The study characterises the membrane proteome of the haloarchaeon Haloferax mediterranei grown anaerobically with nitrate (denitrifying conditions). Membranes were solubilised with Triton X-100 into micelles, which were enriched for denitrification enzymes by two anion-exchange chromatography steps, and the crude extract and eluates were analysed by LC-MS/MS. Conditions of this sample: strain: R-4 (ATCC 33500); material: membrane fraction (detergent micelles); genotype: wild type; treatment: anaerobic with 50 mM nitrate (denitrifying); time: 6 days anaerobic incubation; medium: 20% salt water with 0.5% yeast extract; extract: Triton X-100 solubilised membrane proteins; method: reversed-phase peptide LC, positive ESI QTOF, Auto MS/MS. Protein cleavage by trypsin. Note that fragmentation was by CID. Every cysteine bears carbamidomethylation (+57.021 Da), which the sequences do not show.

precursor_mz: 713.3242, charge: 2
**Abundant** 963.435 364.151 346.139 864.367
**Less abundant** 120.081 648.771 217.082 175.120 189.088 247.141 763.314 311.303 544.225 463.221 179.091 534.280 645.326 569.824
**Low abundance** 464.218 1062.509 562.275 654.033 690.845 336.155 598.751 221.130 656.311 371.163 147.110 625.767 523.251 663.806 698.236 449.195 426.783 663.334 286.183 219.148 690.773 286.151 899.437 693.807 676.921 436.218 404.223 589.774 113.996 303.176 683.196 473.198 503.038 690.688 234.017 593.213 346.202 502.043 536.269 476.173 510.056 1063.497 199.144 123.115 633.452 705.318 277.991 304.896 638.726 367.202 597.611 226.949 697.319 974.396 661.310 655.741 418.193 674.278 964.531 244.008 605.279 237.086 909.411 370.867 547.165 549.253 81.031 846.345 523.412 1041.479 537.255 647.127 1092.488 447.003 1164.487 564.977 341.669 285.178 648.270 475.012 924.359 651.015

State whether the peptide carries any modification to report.
No modifications to list.

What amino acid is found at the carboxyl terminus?
That is arginine (R).

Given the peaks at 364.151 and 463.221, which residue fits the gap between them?
The distance between the peaks is 99.070, which fits the residue mass of valine (V), 99.068.

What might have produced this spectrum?
DTFVVTDDETQR [90%]

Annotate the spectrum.
immonium F: 120.08
y1: 175.12
a2: 189.09
int. VV: 199.14
b2: 217.08
y2-NH3: 286.15
y2: 303.18
a3: 336.16
b3-H2O: 346.14
b3: 364.15
y3: 404.22
b4: 463.22
y9-NH3^2: 523.25
y10^2: 605.28
b6-H2O: 645.33
b6: 663.33
y6: 763.31
y7-H2O: 846.35
y7: 864.37
y8: 963.44
y9: 1062.51

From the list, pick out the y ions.
y1, y2, y3, y6, y7, y8, y9 and y10.

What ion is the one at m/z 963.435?
m/z 963.435 = y8; the last 8 residues (VTDDETQR), charge 1+.